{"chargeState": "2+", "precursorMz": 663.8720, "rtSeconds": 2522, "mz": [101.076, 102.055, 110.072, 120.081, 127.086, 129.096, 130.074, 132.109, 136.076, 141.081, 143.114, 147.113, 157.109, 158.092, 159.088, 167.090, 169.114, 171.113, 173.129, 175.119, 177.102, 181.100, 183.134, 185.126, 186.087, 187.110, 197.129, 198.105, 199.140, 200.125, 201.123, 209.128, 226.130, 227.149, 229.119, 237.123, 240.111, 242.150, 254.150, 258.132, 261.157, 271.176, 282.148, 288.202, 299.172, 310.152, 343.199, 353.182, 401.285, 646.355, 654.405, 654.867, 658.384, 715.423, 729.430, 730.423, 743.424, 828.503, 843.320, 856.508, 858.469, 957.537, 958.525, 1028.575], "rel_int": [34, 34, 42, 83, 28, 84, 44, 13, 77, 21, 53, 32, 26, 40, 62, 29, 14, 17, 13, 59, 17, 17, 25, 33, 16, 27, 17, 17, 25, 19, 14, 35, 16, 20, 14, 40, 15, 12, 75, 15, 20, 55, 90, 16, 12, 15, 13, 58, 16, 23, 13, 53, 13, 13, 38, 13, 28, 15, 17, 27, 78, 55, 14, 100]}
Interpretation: [+57.0215]-QIAVEAQEILR [likely, 75%]
Observed mass: 1325.729 Da
Peak annotations: [(102.055, "E immonium"), (157.109, "y1-H2O"), (158.092, "a1"), (175.119, "y1"), (186.087, "b1"), (271.176, "a2"), (282.148, "b2-NH3"), (288.202, "y2"), (299.172, "b2"), (353.182, "b3-NH3"), (401.285, "y3"), (654.867, "precursor-H2O 2+"), (658.384, "y5"), (729.430, "y6"), (858.469, "y7"), (957.537, "y8"), (1028.575, "y9")]

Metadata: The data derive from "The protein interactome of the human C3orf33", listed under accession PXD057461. Taxon: Homo sapiens. Sample details: strain: U2OS; material: cells; genotype: stable expression of 3xFlag-tagged C3orf33; treatment: anti-Flag affinity purification; medium: DMEM high glucose with 10% FBS; extract: anti-Flag bead eluate (3xFlag peptide competition). The protein sample was treated with trypsin for digestion. Which instrument? Q Exactive.